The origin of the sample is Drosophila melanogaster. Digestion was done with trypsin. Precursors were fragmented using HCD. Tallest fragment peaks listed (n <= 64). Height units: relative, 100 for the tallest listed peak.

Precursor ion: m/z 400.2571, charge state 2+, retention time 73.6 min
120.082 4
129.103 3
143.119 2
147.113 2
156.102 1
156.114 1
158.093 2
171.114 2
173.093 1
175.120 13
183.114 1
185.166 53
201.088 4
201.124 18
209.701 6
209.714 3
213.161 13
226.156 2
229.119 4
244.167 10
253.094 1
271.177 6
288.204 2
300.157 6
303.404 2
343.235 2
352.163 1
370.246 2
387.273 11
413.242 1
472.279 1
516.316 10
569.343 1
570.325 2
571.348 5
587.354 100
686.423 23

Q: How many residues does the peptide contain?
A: It has 7 residues.

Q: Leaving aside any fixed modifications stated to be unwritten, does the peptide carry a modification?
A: None.

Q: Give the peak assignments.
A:
143.12 → internal VA-CO
158.09 → y1-NH3
171.11 → internal VA
173.09 → internal AE-CO
175.12 → y1
185.17 → a2
201.09 → internal AE
201.12 → internal EV-CO
213.16 → b2
229.12 → internal EV
271.18 → y2-NH3
288.20 → y2
300.16 → internal VAE
370.25 → y3-NH3
387.27 → y3
413.24 → b4
516.32 → y4
569.34 → y5-H2O
570.33 → y5-NH3
587.35 → y5
686.42 → y6

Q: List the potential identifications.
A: IVAEVLR, probability 99%

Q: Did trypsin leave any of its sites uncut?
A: None.